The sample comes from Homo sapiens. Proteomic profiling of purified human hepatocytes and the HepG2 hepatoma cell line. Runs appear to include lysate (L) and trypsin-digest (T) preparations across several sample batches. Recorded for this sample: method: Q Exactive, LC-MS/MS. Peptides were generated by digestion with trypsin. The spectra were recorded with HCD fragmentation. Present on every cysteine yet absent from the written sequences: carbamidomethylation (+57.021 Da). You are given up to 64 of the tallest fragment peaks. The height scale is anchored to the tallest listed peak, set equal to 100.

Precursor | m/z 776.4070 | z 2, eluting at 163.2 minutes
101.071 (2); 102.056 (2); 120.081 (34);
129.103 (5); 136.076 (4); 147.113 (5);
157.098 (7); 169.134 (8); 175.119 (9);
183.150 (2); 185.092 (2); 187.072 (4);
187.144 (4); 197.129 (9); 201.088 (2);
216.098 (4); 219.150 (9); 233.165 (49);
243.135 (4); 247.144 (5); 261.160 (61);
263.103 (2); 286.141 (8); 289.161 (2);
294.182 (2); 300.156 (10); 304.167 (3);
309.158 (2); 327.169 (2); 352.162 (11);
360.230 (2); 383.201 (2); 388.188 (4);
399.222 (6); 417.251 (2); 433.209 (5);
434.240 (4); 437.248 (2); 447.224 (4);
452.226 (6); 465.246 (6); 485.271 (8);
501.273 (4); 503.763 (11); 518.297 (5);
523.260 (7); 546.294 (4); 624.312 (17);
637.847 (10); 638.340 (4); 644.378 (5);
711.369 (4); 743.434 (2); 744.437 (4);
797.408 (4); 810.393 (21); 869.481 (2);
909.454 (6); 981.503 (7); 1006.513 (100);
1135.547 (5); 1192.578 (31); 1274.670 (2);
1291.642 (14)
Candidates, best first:
* LFVGEPVWTAYNR (confident, 99%)
Modified residues: none
Molecular formula: C74H106N18O19
Calculated mass: 1550.7882 Da
Share of listed intensity explained: 77%
Protein's organism: Homo sapiens
Observed mass: 1550.799 Da
Stretches of unproven order: L1-F2
Fragment assignments:
175.119: y1
289.161: y2
452.226: y3
523.260: y4
624.312: y5
810.393: y6
909.454: y7
1006.513: y8
503.763: y8^2
1135.547: y9
1192.578: y10
1291.642: y11
261.160: b2
360.230: b3
417.251: b4
546.294: b5
233.165: a2
518.297: a5
129.103: internal VG-28
157.098: internal VG
169.134: internal PV-28
187.072: internal GE
197.129: internal PV
219.150: internal FV-28
247.144: internal FV
286.141: internal VGE
304.167: internal FVG
433.209: internal FVGE
102.056: Imm-E
120.081: Imm-F
136.076: Imm-Y